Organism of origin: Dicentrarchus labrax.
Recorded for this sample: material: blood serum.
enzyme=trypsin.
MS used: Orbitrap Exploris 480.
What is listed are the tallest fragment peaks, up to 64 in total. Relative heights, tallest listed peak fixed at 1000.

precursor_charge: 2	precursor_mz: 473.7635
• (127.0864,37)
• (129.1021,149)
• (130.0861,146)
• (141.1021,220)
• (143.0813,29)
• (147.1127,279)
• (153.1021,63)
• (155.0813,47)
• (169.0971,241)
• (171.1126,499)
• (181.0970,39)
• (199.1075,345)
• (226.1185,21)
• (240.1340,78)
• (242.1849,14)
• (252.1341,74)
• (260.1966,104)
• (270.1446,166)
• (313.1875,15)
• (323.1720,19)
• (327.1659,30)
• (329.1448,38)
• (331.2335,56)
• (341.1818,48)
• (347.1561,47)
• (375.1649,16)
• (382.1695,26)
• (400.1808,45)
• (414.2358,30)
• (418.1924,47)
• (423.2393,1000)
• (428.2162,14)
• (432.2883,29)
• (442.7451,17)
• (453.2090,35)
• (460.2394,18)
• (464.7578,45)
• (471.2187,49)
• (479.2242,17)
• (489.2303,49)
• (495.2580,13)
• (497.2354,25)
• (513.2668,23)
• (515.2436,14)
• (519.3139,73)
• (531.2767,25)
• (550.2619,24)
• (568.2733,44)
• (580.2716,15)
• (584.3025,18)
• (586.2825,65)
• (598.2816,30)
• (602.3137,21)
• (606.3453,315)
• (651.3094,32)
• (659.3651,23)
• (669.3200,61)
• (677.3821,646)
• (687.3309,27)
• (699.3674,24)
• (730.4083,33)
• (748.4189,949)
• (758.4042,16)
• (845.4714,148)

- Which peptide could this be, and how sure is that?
  TPAASSTAIK [99%]

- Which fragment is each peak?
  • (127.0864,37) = unassigned
• (129.1021,149) = y1-H2O
• (130.0861,146) = y1-NH3
• (141.1021,220) = internal PA-CO
• (143.0813,29) = internal AA
• (147.1127,279) = y1
• (153.1021,63) = unassigned
• (155.0813,47) = unassigned
• (169.0971,241) = internal PA
• (171.1126,499) = a2
• (181.0970,39) = b2-H2O
• (199.1075,345) = b2
• (226.1185,21) = unassigned
• (240.1340,78) = internal PAA
• (242.1849,14) = y2-H2O
• (252.1341,74) = b3-H2O
• (260.1966,104) = y2
• (270.1446,166) = b3
• (313.1875,15) = a4
• (323.1720,19) = b4-H2O
• (327.1659,30) = internal PAAS
• (329.1448,38) = unassigned
• (331.2335,56) = y3
• (341.1818,48) = b4
• (347.1561,47) = internal ASST
• (375.1649,16) = unassigned
• (382.1695,26) = unassigned
• (400.1808,45) = unassigned
• (414.2358,30) = y9-H2O²⁺
• (418.1924,47) = unassigned
• (423.2393,1000) = y9²⁺
• (428.2162,14) = b5
• (432.2883,29) = unassigned
• (442.7451,17) = unassigned
• (453.2090,35) = unassigned
• (460.2394,18) = unassigned
• (464.7578,45) = prec-H2O²⁺
• (471.2187,49) = unassigned
• (479.2242,17) = unassigned
• (489.2303,49) = unassigned
• (495.2580,13) = unassigned
• (497.2354,25) = b6-H2O
• (513.2668,23) = unassigned
• (515.2436,14) = b6
• (519.3139,73) = y5
• (531.2767,25) = unassigned
• (550.2619,24) = unassigned
• (568.2733,44) = unassigned
• (580.2716,15) = unassigned
• (584.3025,18) = unassigned
• (586.2825,65) = unassigned
• (598.2816,30) = b7-H2O
• (602.3137,21) = unassigned
• (606.3453,315) = y6
• (651.3094,32) = unassigned
• (659.3651,23) = y7-H2O
• (669.3200,61) = b8-H2O
• (677.3821,646) = y7
• (687.3309,27) = b8
• (699.3674,24) = unassigned
• (730.4083,33) = y8-H2O
• (748.4189,949) = y8
• (758.4042,16) = unassigned
• (845.4714,148) = y9

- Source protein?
  Serotransferrin (A0A8C4EL87), residues 364 to 373 (shared; other genes: 6).